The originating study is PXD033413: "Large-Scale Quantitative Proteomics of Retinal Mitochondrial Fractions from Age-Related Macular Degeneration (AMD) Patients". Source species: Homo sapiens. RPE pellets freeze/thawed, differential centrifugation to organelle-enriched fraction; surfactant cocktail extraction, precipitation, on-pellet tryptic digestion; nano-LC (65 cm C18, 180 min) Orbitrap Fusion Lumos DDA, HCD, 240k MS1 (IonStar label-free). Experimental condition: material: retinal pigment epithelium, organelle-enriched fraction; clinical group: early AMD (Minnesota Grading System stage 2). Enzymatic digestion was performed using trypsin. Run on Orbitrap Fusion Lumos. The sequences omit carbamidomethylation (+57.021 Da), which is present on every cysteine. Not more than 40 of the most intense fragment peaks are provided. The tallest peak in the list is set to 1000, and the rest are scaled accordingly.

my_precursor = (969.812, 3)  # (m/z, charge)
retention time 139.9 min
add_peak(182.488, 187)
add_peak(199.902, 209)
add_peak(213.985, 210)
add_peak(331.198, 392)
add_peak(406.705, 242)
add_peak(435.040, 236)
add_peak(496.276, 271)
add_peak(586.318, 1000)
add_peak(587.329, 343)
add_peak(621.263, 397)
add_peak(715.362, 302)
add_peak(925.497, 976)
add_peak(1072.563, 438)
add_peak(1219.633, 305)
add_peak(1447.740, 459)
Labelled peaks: 331.198 is y3 +PSK, 586.318 is y6 +PSA, 715.362 is y7 +E, 925.497 is y9 +PL, 1072.563 is y10 +F, 1219.633 is y11 +F, 1447.740 is y13 +PM, 621.263 is b6-H2O, 496.276 is internal PLSPT
Possible sequences:
1) PGYYSAPQTPLSPTPMFFPLEPSAPSK (0.90)
Formula: C137H199N29O39S | Calculated monoisotopic mass: 2906.4201 Da | Explained intensity: 76% | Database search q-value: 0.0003 | Source protein: Bestrophin-1 (BEST1, O76090) | Taxon: Homo sapiens | Measured neutral mass: 2906.414 Da | Stretches of unproven order: P1-T14, P15-M16, P19-L20, P22-A24, P25-K27